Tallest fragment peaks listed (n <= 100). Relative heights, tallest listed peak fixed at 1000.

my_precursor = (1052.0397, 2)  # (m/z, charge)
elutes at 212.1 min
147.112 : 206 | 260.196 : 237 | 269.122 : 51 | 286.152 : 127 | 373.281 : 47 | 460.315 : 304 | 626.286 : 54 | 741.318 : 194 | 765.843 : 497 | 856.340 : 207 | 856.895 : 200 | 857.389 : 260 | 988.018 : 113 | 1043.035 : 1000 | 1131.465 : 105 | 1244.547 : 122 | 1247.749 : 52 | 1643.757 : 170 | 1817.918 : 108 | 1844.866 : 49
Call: ERPQDDDFQLSQALSLLK
Confidence: near certain
Mods: none | Molecular formula: C91H147N25O32 | Mass error: +0.2 ppm | Matched intensity: 95% | Backbone bonds with an ion: 11 of 17 | Protein match: Carboxy-terminal-processing protease (ctpA, Q88CX2) | Residues: 413-430 | Taxon: Pseudomonas putida | Order not fixed by the main ion series: E1-R2, P3-D5, F8-Q9, S11-A13
Assigned peaks:
147.11  y_1 +K
260.20  y_2 +L
373.28  y_3 +L
460.32  y_4 +S
1817.92  y_16
286.15  b_2 +ER
626.29  b_5 +PQD
741.32  b_6 +D
856.34  b_7 +D
1131.47  b_9 +FQ
1244.55  b_10 +L
765.84  b_13^2+ +SQA
1643.76  b_14 +L
269.12  b_2-NH3
856.90  b_15-H2O^2+
857.39  b_15-NH3^2+
1043.04  parent-H2O^2+

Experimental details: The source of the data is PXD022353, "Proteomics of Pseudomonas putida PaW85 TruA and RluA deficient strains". The sample was prepared from Pseudomonas putida KT2440. The sample: strain: PaW85 (KT2440 isogenic); material: whole cells; genotype: truA deletion; medium: M9 glucose + casamino acids; time: mid-log phase. Peptides were produced with trypsin as the protease. The instrument in this experiment was LTQ Orbitrap XL.